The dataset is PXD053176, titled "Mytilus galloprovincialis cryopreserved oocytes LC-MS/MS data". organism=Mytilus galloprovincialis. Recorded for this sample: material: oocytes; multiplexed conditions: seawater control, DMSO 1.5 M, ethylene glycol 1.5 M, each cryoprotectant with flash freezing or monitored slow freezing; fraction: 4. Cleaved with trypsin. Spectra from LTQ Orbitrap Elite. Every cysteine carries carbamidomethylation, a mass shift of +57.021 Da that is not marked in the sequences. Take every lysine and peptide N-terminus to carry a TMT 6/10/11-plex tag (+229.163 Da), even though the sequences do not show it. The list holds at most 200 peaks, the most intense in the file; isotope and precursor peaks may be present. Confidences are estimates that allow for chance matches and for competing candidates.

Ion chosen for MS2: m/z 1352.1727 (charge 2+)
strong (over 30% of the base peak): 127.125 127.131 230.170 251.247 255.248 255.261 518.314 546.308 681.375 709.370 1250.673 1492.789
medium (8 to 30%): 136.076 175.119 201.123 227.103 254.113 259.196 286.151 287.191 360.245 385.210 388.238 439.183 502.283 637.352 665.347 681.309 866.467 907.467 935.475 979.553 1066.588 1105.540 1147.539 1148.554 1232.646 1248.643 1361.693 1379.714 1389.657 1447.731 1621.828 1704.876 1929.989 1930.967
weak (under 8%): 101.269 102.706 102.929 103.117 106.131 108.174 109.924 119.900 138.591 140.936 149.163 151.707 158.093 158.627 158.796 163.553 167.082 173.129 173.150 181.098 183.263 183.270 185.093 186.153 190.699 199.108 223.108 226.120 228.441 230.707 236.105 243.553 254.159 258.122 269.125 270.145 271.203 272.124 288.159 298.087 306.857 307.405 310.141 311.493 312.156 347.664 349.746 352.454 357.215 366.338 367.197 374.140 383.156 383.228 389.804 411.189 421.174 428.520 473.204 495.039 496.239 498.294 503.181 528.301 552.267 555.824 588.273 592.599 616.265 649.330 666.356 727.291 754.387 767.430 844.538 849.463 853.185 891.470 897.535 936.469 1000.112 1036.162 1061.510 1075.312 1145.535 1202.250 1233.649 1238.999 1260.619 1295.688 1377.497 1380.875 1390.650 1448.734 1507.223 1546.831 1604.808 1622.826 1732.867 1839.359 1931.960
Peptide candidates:
1. GTGTYPEM[Oxidation]EIEPSSLLSLSYQR (0.99)
Modifications: oxidation on M8 | Calculated monoisotopic mass: 2702.3312 Da | Explained intensity: 52% | Bond coverage: 12 of 21 | Source protein: Vitellogenin (MGAL_10B083961, A0A8B6F3S5) | Protein's organism: Mytilus galloprovincialis | Observed mass: 2702.331 Da | Stretches of unproven order: G3-T4, P6-M8, P12-S13, L16-Q21
Ions assigned:
ion	m/z
reporter	127.125
reporter	127.131
imm. Y	136.076
y1-NH3	158.093
y1	175.119
intact tag	230.170
int PSS-H2O	254.113
a1	259.196
int PSS	272.124
y2-NH3	286.151
b1	287.191
a2	360.245
int PEM[Oxidation]	374.140
int PSSL	385.210
b2	388.238
int PSSLL	498.294
int PEM[Oxidation]E	503.181
a4	518.314
b4-H2O	528.301
b4	546.308
int PEM[Oxidation]EI	616.265
y5-NH3	649.330
a5	681.375
b5	709.370
y7	866.467
y8	979.553
y9	1066.588
b9-CH4SO	1147.539
y11	1250.673
y12-H2O	1361.693
y12	1379.714
y13	1492.789
y14-NH3	1604.808
y14	1621.828
y14 isotope	1622.826
y15-CH4SO	1704.876
y17-CH4SO	1930.967
y17-CH4SO isotope	1931.960